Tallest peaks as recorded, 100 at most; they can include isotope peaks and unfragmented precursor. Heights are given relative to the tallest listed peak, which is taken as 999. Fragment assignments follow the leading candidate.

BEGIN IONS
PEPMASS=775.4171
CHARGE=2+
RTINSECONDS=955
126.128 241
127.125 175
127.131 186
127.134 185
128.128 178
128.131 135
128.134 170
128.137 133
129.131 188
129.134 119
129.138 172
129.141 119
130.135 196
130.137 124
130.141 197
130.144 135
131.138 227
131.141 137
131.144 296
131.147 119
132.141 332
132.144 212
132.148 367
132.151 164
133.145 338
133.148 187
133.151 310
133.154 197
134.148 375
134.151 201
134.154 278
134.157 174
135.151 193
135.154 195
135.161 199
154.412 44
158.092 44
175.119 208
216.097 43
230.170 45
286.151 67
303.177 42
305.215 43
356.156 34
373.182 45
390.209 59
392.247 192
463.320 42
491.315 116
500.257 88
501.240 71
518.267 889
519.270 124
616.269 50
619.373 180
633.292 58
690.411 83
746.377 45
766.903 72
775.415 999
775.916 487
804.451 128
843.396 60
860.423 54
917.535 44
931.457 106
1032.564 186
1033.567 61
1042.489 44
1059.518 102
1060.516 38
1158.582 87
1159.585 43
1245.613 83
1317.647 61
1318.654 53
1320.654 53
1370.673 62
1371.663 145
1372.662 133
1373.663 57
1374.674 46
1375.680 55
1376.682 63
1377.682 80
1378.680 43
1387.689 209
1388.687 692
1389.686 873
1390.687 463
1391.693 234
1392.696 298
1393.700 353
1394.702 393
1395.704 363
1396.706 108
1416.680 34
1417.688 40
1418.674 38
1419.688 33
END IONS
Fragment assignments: 175.119 y1, 303.177 y2, 390.209 y3, 518.267 y4, 633.292 y5, 746.377 y6, 860.423 y7, 931.457 y8, 1059.518 y9, 1158.582 y10, 392.247 b1, 491.315 b2, 619.373 b3, 690.411 b4, 804.451 b5, 917.535 b6, 1032.564 b7, 158.092 y1-NH3, 286.151 y2-NH3, 373.182 y3-NH3, 500.257 y4-H2O, 501.240 y4-NH3, 616.269 y5-NH3, 843.396 y7-NH3, 1042.489 y9-NH3, 463.320 a2, 766.903 parent-NH3^2, 775.415 parent^2, 216.097 int(QS), 305.215 cleaved tag, 126.128 tag reporter, 127.125 tag reporter, 127.131 tag reporter, 127.134 tag reporter, 128.128 tag reporter, 128.131 tag reporter, 128.134 tag reporter, 128.137 tag reporter, 129.131 tag reporter, 129.134 tag reporter, 129.138 tag reporter, 129.141 tag reporter, 130.135 tag reporter, 130.137 tag reporter, 130.141 tag reporter, 130.144 tag reporter, 131.138 tag reporter, 131.141 tag reporter, 131.144 tag reporter, 131.147 tag reporter, 132.141 tag reporter, 132.144 tag reporter, 132.148 tag reporter, 132.151 tag reporter, 133.145 tag reporter, 133.148 tag reporter, 133.151 tag reporter, 133.154 tag reporter, 134.148 tag reporter, 134.151 tag reporter, 134.154 tag reporter, 134.157 tag reporter, 135.151 tag reporter, 135.154 tag reporter, 135.161 tag reporter, 519.270 y4 13C, 775.916 parent^2 13C, 1033.567 b7 13C, 1060.516 y9 13C, 1159.585 y10 13C
Rank 1: [+304.2071]-SVQANLDQSQR
How sure: secure
Molecular formula: C57[13C]7H109N19[15N]2O23
Calculated mass: 1548.8181 Da
Backbone bonds with an ion: 10 of 10
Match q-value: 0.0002
Residues whose order the peaks leave open: none

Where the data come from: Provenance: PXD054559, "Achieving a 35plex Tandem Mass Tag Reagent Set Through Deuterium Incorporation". Sample species: Homo sapiens. Sample conditions: material: cells. Proteolytic enzyme: trypsin. Acquired with HCD fragmentation.